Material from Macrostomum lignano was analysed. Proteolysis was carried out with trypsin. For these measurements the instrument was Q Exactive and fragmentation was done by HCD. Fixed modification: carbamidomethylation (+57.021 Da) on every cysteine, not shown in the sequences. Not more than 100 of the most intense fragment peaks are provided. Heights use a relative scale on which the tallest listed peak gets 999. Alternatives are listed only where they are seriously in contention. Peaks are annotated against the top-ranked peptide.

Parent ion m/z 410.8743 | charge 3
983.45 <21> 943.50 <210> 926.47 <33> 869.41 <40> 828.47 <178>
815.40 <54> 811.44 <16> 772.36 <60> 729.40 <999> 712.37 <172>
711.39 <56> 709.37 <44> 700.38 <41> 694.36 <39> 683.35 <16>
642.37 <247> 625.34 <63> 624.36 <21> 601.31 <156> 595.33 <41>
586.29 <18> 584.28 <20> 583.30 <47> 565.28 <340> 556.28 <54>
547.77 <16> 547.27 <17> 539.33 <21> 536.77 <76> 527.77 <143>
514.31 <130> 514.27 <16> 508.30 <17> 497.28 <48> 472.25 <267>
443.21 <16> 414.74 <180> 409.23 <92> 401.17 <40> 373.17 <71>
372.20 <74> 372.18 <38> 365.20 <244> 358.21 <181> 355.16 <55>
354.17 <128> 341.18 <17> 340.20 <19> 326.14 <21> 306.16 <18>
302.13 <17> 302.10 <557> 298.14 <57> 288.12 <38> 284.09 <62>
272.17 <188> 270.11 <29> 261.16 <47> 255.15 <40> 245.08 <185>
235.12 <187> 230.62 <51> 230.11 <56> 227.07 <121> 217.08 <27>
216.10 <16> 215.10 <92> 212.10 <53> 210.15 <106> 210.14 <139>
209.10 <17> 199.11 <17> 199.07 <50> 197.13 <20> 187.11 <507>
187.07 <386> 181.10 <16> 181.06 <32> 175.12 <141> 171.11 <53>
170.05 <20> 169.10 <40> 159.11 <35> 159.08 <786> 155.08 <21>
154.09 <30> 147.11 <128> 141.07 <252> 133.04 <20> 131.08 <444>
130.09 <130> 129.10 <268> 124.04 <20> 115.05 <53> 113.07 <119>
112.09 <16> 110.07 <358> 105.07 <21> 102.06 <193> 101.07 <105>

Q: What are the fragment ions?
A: 147.11 (y1 +K); 261.16 (y2 +N); 131.08 (y2++); 358.21 (y3 +P); 514.31 (y4 +R); 642.37 (y5 +Q); 729.40 (y6 +S); 365.20 (y6++); 828.47 (y7 +V); 414.74 (y7++); 943.50 (y8 +D); 472.25 (y8++); 536.77 (y9++ +E); 565.28 (y10++ +G); 159.08 (b2 +TG); 288.12 (b3 +E); 129.10 (y1-H2O); 130.09 (y1-NH3); 340.20 (y3-H2O); 341.18 (y3-NH3); 497.28 (y4-NH3); 625.34 (y5-NH3); 711.39 (y6-H2O); 712.37 (y6-NH3); 811.44 (y7-NH3); 926.47 (y8-NH3); 527.77 (y9-H2O++); 556.28 (y10-H2O++); 141.07 (b2-H2O); 270.11 (b3-H2O); 159.11 (int(VS-CO)); 169.10 (int(VS-H2O)); 187.07 (int(GE)); 187.11 (int(VS)); 212.10 (int(PN)); 215.10 (int(DV)); 216.10 (int(SQ)); 217.08 (int(ED-CO)); 227.07 (int(ED-H2O)); 245.08 (int(ED)); 284.09 (int(GED-H2O)); 302.10 (int(GED)); 302.13 (int(DVS)); 372.20 (int(SQR)); 401.17 (int(GEDV)); 101.07 (imm Q); 102.06 (imm E); 112.09 (imm R-NH3)

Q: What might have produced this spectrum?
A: TGEDVSQRPNK (99%)
Probably co-isolated: HPHAQPTCNSVHPR [z=4] - 175.12 (y1); 235.12 (b2); 272.17 (y2); 372.18 (b3); 409.23 (y3); 443.21 (b4); 508.30 (y4); 595.33 (y5); 709.37 (y6); 869.41 (y7)